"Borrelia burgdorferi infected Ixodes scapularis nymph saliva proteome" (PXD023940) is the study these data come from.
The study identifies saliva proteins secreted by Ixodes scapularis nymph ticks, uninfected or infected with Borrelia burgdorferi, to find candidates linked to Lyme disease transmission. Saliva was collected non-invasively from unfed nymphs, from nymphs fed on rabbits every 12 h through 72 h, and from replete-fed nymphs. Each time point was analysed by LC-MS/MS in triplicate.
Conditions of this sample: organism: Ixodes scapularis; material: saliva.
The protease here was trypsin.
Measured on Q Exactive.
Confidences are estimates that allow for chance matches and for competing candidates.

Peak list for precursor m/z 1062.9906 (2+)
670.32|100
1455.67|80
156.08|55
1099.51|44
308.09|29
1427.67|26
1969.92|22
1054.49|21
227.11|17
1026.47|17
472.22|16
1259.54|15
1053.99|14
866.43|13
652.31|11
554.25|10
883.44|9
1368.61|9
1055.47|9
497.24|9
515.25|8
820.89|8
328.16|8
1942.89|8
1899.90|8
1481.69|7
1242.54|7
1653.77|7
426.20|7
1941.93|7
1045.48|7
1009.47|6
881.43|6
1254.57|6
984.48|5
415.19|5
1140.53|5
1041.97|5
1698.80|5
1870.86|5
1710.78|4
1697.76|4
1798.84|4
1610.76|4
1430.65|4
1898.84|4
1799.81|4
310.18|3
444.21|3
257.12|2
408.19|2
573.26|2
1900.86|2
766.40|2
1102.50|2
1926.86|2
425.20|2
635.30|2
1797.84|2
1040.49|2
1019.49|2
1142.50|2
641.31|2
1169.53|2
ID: C[+39.9949]IIDRLETDC[+57.0215]PVPTGSTAH - more likely than not
Fragment ions:
156.08,y1
227.11,y2
328.16,y3
415.19,y4
444.21,int PTGST
472.22,y5
515.25,int PTGSTA
573.26,y6
641.31,b5
652.31,y7-H2O
670.32,y7
820.89,y15^2
866.43,y9
883.44,b7
984.48,b8
1026.47,y10
1053.99,precursor-H2O^2
1054.49,precursor-NH3^2
1099.51,b9
1242.54,y12
1259.54,b10
1427.67,a12
1455.67,b12
1653.77,b14
1710.78,b15
1969.92,b18